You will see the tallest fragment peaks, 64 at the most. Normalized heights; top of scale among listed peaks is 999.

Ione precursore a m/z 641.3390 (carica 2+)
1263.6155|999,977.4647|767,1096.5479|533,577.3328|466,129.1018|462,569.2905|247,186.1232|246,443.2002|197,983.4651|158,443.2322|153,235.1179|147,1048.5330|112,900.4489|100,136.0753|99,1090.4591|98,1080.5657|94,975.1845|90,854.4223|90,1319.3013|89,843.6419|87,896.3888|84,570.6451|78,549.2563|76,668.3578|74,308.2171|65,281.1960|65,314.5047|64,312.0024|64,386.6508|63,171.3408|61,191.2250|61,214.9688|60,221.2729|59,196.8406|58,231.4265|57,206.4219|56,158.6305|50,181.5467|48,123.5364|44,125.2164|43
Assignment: GKLEDAVTYGTK (prob. 90%)
Explained intensity: 31%
Cleavages seen: 5 of 11
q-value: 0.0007
Observed mass: 1280.663 Da
Peak labels: y(5) 569.2905 | y(6) 668.3578 | y(8) 854.4223 | y(9) 983.4651 | y(10) 1096.5479 | b(2) 186.1232 | y(1)-H2O 129.1018 | b(3)-H2O 281.1960 | imm Y 136.0753

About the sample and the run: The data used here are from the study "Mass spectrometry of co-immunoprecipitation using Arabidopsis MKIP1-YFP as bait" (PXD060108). This one is from Arabidopsis thaliana. Digestion enzyme: trypsin. Instrument of acquisition: Q Exactive. Processing: isotope clusters collapsed and converted to charge 1; other peaks left as measured.